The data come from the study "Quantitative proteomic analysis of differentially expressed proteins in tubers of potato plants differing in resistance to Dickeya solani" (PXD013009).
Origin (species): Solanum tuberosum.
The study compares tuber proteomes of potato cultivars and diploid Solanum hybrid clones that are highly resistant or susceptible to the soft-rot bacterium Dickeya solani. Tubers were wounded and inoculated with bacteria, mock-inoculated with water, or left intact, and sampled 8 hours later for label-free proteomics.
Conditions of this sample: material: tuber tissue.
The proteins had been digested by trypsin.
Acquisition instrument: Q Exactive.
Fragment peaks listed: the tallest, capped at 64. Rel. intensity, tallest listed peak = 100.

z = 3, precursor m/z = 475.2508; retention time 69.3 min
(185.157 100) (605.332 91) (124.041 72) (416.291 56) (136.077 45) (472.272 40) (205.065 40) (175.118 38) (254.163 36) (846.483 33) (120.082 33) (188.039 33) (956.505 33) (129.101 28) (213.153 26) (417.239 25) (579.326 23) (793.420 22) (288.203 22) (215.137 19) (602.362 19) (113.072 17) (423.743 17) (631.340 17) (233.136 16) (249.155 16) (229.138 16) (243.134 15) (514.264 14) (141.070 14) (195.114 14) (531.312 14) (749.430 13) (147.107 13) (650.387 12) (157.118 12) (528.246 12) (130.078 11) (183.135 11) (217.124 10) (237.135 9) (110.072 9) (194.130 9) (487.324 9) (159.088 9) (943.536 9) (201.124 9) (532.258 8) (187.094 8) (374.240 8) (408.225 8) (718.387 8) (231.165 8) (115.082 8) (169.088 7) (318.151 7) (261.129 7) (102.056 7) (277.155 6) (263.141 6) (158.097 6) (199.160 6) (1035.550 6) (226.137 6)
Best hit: GM(+15.99)IYPPFADIRK (very high)
Calculated monoisotopic mass: 1422.7330 Da | Error: -1.7 ppm | Share of listed intensity explained: 24% | Cleavages seen: 6 of 11 | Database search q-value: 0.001 | Stretches of unproven order: G1-M2, A8-K12
Marked peaks:
| m/z | ion |
|---|---|
| 120.08 | immonium F |
| 129.10 | y1-H2O+ |
| 136.08 | immonium Y |
| 205.07 | b2+ |
| 318.15 | b3+ |
| 423.74 | y7++ |
| 472.27 | y8++ |
| 514.26 | b5-CH4SO+ |
| 528.25 | internal PPFAD |
| 602.36 | y5+ |
| 749.43 | y6+ |
| 846.48 | y7+ |
| 943.54 | y8+ |